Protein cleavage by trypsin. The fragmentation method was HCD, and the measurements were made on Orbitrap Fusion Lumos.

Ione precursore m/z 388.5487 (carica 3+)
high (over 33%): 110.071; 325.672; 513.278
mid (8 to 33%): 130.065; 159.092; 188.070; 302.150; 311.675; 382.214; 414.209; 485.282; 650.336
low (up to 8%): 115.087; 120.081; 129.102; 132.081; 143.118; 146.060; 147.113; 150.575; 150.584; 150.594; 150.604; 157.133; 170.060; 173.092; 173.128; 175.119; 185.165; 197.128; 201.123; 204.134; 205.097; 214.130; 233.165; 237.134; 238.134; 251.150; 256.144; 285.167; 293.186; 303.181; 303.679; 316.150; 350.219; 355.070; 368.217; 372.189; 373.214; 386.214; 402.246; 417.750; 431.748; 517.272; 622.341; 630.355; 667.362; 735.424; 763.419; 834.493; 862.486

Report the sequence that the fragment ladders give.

Charge 3+ and m/z 388.5487 put the neutral mass of the precursor at 1162.624 Da.

b ladder from the N-terminus, baseline proton = 1.007:
b2 214.130: +213.123 = a gap that could be G + R, or N + V
b3 285.167: +71.037 = A
b4 414.209: +129.042 = E
b5 513.278: +99.069 = V
b6 650.336: +137.058 = H
b7 763.419: +113.083 = L/I
b8 862.486: +99.067 = V
Final b -> MH+ less water: 283.13 = a gap that could be P + W

Reading, N- to C-terminus: [gap 213.123]AEVHLV[gap 283.13] (unresolved stretches are given as masses). L is written for L/I.

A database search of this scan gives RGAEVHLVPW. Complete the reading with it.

Gap 213.123 -> RG (213.123)
Gap 283.13 -> PW (283.132)
Calculated mass 1162.625 Da; observed 1162.624 Da.

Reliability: 99%
Peak labels:
ion	m/z
b6²⁺	325.672
b5	513.278
immonium H	110.071
b6	650.336
b7²⁺	382.214
immonium W	159.092
b4	414.209
y2	302.150
a5	485.282
y1	205.097
b7	763.419
b8²⁺	431.748
a4	386.214
a8	834.493
a7	735.424
a6	622.341
HL internal	251.150
b8	862.486
VHL internal	350.219
b3	285.167
VP internal	197.128
VH internal	237.134
b2	214.130